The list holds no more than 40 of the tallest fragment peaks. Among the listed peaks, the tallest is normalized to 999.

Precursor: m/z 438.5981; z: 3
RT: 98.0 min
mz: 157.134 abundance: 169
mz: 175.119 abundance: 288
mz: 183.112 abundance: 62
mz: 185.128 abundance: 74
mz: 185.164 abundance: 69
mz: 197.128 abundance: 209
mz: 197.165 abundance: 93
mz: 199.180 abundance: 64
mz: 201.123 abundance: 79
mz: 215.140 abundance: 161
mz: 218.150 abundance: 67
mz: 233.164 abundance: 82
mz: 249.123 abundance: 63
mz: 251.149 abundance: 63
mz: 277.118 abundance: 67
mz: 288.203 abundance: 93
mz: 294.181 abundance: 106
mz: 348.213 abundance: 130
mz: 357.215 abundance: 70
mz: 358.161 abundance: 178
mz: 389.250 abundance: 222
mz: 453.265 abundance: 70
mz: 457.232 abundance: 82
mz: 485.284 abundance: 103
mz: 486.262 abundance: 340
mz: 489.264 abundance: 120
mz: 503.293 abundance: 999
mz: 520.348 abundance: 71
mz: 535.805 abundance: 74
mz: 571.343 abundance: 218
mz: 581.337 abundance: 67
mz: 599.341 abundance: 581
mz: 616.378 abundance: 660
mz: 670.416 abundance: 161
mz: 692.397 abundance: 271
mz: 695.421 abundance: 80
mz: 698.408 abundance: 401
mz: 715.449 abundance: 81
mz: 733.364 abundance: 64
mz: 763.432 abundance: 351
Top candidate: KIDELVINTIR
P(correct): 99%
Alternatives: none
Modifications: none | Theoretical neutral mass: 1312.7715 Da | Bond coverage: 8 of 10 | Protein: Transketolase (tkt, O67642) | Residues: 32-42
Assignments: 175.12 [y(1)], 288.20 [y(2)], 389.25 [y(3)], 503.29 [y(4)], 616.38 [y(5)], 715.45 [y(6)], 357.22 [b(3)], 486.26 [b(4)], 599.34 [b(5)], 698.41 [b(6)], 485.28 [y(4)-H2O], 581.34 [b(5)-H2O], 571.34 [a(5)], 670.42 [a(6)], 197.13 [int. TI-H2O], 215.14 [int. TI], 358.16 [int. IDE], 457.23 [int. DELV]

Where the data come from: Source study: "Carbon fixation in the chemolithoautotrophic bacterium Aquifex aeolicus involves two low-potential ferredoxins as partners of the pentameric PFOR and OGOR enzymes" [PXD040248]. The sample comes from Aquifex aeolicus. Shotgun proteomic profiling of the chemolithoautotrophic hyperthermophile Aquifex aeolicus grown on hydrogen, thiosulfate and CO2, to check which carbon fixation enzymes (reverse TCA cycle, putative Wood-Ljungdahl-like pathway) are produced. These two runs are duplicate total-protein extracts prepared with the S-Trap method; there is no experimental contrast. The sample: strain: VF5; material: cells; medium: SME mineral medium with thiosulfate under H2/CO2; time: late exponential phase; extract: total protein extract (5% SDS), S-Trap digestion. Proteolysis: trypsin. Acquisition: HCD on Q Exactive.